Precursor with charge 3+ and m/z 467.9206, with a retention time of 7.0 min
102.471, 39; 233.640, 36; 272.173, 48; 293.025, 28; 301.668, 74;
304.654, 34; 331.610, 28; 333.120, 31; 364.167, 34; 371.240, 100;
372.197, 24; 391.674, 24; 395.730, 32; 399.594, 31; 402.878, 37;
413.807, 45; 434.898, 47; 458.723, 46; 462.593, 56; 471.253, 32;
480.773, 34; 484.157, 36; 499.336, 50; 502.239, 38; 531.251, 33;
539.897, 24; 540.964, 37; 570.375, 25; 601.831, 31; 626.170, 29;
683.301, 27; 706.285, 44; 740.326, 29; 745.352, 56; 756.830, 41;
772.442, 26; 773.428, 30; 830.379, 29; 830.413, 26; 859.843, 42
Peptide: GTRESVDSAKPRV
Probability correct: 0.99
Precursor mass error: +2.0 ppm
Intensity explained: 24%
Protein match: Vasopressin-neurophysin 2-copeptin (Avp, P35455)
Residues: 155-167
Species: Mus musculus
Precursor neutral mass: 1400.740 Da
Matched peaks:
b7-H2O^2: 364.167
y3: 371.240
y9-NH3^2: 471.253
y4: 499.336
b5: 531.251
y5: 570.375
b7: 745.352
y7: 772.442

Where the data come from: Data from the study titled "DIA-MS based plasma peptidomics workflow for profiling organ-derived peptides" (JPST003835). Organism: Mus musculus. Sample conditions: material: plasma; extract: endogenous peptide extract. No enzymatic digestion preceded the measurement of these peptides. The data come from timsTOF HT.